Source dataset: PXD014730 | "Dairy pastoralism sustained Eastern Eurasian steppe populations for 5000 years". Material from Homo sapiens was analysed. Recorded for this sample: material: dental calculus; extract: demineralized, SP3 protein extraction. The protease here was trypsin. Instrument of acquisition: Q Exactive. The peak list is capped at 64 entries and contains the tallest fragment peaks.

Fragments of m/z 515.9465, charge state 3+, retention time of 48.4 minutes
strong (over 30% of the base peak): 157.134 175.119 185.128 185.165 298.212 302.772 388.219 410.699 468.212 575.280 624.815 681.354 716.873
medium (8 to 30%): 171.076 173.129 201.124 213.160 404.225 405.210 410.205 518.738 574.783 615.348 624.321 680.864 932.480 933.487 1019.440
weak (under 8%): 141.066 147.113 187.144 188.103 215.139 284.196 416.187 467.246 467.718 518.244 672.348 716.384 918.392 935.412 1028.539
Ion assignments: 157.134 = a2 | 175.119 = y1 | 185.128 = b2 | 185.165 = internal LV-CO | 187.144 = internal IT-CO | 213.160 = internal LV | 215.139 = internal IT | 284.196 = internal ALV | 298.212 = b3 | 405.210 = y3 | 410.699 = y7 2+ | 416.187 = internal DGRS | 468.212 = y8 2+ | 518.738 = y9 2+ | 575.280 = y10 2+ | 624.815 = y11 2+ | 672.348 = y12-H2O 2+ | 681.354 = y12 2+ | 716.873 = y13 2+ | 918.392 = y8-NH3 | 935.412 = y8 | 1019.440 = y9-NH3
Shortlist:
1. IALVITDGRSDTQ(deam)R (prob. 0.95)
PTMs: deamidation on Q13
Chemical formula: C64H112N20O24
Mass error: +1.2 ppm
Bonds covered: 9 of 13
Protein: Collagen alpha-1(VI) chain (COL6A1, P12109)
Position in protein: 723-736
Species: Homo sapiens
Measured neutral mass: 1544.818 Da
Order taken from the database: G8-D11, T12-Q13